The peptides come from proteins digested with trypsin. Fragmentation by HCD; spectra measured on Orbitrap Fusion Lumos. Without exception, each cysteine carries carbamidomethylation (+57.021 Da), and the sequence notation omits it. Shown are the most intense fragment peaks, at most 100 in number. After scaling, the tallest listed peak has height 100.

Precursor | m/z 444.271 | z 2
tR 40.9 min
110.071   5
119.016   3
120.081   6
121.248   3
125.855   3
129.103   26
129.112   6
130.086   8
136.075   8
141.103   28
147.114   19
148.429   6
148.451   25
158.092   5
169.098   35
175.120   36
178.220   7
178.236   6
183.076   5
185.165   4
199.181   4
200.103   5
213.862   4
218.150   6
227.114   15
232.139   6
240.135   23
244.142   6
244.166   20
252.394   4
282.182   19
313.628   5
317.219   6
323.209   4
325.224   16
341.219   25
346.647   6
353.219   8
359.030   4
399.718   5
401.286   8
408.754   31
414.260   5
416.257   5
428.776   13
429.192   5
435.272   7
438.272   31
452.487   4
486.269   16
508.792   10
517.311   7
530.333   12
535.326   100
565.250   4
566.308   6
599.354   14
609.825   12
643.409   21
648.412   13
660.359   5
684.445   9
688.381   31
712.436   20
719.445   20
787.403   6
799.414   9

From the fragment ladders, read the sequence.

A neutral mass of 886.527 Da follows from the precursor at m/z 444.271 with charge 2+.

Series: y; read from: C-terminus; start: water plus a proton (19.018):
y1 147.114: +128.096 = K
y2 244.166: +97.052 = P
y3 341.219: +97.053 = P
y4 438.272: +97.053 = P
y5 535.326: +97.054 = P
y6 648.412: +113.086 = L/I
y7 719.445: +71.033 = A
Mass difference, last y ion to MH+: 168.09 = a gap that could be A + P

The b ladder begins at 1.007 (a proton) and is read from the N-terminus:
b2 169.098: +168.091 = a gap that could be A + P
b3 240.135: +71.037 = A
b4 353.219: +113.084 = L/I

Putting the steps together: {168.091}ALPPPPK. This is not a full sequence. I and L are not distinguished.

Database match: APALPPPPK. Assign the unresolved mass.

AP weighs 168.090, for the gap of 168.091.
Total: 886.528 Da calculated, 886.527 Da from the precursor.

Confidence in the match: 99%
Ions assigned: 129.103 y(1)-18; 130.086 y(1)-17; 141.103 a(2); 147.114 y(1); 169.098 b(2); 240.135 b(3); 244.166 y(2); 282.182 int PAL; 323.209 y(3)-18; 325.224 a(4); 341.219 y(3); 353.219 b(4); 408.754 y(8)(2+); 435.272 parent-18(2+); 438.272 y(4); 535.326 y(5); 648.412 y(6); 719.445 y(7)